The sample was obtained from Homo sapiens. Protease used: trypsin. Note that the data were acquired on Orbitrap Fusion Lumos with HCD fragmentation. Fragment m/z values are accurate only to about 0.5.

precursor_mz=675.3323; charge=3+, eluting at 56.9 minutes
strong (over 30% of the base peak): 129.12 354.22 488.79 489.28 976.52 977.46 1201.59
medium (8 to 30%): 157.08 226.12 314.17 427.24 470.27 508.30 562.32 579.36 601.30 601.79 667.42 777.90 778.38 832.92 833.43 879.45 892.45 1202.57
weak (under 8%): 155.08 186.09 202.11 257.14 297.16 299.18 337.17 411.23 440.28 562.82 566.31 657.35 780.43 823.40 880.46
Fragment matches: {"411.23": "y_3", "879.45": "y_7", "440.28": "y_7++", "976.52": "y_8", "488.79": "y_8++", "1201.59": "y_11", "601.30": "y_11++", "777.90": "y_14++", "157.08": "b_1", "470.27": "b_4", "823.40": "b_7", "489.28": "b_9++", "508.30": "y_4-H2O", "832.92": "y_15-H2O++", "186.09": "a_2", "314.17": "a_3", "667.42": "a_6", "892.45": "a_8", "129.12": "a_1 or y_1-H2O", "880.46": "y_7 M+1", "1202.57": "y_11 M+1"}
Possible identities:
#1 [Carbamyl]-IGQQPQQPGAPPQQDYTK [unlikely, 25%]